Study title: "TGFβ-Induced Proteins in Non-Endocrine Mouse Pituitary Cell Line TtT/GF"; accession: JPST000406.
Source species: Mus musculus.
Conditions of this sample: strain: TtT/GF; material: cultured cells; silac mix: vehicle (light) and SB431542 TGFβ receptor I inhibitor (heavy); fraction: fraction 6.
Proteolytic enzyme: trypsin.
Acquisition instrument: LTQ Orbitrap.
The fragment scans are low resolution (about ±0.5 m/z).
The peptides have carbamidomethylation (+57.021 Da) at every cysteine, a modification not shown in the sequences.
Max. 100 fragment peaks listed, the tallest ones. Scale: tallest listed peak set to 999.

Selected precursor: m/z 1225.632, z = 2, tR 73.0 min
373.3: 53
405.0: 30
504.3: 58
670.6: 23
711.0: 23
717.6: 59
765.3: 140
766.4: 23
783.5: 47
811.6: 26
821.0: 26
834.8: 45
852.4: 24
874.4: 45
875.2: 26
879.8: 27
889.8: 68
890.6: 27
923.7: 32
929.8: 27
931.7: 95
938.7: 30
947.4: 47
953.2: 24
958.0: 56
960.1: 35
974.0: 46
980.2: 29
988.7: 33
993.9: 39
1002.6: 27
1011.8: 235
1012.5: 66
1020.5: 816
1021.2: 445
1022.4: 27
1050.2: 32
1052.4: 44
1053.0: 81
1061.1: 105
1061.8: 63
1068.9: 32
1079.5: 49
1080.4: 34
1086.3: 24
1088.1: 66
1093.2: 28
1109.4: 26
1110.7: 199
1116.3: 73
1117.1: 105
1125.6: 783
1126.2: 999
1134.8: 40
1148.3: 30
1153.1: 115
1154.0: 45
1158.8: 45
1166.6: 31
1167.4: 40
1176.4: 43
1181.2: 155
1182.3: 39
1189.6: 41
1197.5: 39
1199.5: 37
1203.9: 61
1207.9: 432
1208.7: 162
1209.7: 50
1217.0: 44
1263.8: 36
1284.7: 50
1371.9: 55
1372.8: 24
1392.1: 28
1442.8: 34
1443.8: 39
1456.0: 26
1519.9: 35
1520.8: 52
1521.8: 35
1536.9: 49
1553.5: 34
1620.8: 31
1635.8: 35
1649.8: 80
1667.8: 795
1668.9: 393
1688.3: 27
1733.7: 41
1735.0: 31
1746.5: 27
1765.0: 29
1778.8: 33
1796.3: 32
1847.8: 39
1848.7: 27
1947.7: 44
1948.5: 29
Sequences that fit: {"VTPLPFQPQASSHETLNVVEEK": "99%"}
Chemical formula: C109H172N28O36
Theoretical neutral mass: 2449.2489 Da
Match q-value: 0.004
Protein match: Band 4.1-like protein 2 (Epb41l2, O70318)
Position in protein: 655-676
Organism: Mus musculus
Observed mass: 2449.249 Da
Residues whose order the peaks leave open: V1-T2, P3-L4, P5-Q7, P8-Q9, S12-E14, N17-V18, V19-K22
Peak assignments:
mz,ion
504.3,y4
717.6,y6
765.3,b7-H2O
766.4,b7-H2O isotope
783.5,b7
931.7,y8
1011.8,y18-H2O 2+
1020.5,y18 2+
1061.8,b10-H2O
1117.1,y20-H2O 2+
1125.6,y20 2+
1284.7,y11
1371.9,y12
1442.8,y13
1519.9,b14
1620.8,b15
1667.8,y15
1668.9,y15 isotope